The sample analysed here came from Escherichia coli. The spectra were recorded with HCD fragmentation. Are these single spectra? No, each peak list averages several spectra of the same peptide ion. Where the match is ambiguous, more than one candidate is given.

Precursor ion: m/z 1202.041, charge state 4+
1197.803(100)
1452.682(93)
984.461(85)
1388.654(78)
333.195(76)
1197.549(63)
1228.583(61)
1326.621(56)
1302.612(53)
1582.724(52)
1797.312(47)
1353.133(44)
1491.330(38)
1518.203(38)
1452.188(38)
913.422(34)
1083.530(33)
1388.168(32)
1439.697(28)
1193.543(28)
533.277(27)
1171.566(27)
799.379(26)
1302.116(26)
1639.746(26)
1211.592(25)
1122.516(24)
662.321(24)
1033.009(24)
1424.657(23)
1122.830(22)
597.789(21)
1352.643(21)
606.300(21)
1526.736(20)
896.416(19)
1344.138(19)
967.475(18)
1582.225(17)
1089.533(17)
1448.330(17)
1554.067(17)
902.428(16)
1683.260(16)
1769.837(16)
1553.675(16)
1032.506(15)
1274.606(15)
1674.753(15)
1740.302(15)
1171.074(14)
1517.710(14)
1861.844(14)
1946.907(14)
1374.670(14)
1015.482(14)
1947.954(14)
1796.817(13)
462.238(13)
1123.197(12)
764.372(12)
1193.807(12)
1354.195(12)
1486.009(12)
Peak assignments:
333.195,y2 +WK
462.238,y3 +E
533.277,y4 +A
662.321,y5 +E
799.379,y6 +H
913.422,y7 +N
984.461,y8 +A
1083.530,y9 +V
1211.592,y10 +Q
606.300,y10++
1326.621,y11 +D
1439.697,y12 +L
1526.736,y13 +S
1015.482,y17++
1388.654,b12
967.475,b16++
1033.009,b17++ +M
1171.566,b19++ +NY
1302.612,b21++ +DF
1353.133,b22++ +T
1452.682,b24++ +AQ
1518.203,b25++ +M
1582.724,b26++ +E
1122.830,b28+++ +N[Deamidated]S
1740.302,b29++ +L
1861.844,b31++ +DQ
1274.606,b32+++ +V
1946.907,b33++ +A
1553.675,b39+++
896.416,y7-NH3
597.789,y10-NH3++
1517.710,b13-H2O
1344.138,b22-H2O++
1197.549,precursor-H2O++++
1197.803,precursor-NH3++++
Candidate: MGEIVTDRLEEN[Deamidated]FRELMNYDFTAQMEN[Deamidated]SLDQVANHEAEWK - good, 90%; or MGEIVTDRLEENFRELMN[Deamidated]YDFTAQMEN[Deamidated]SLDQVANHEAEWK - speculative, 10%
Same sequence; the site is what is uncertain.
Modifications: deamidation on N12 and deamidation on N27
Theoretical neutral mass: 4804.1367 Da
Explained intensity: 67%
Bond coverage: 23 of 39
Species: Escherichia coli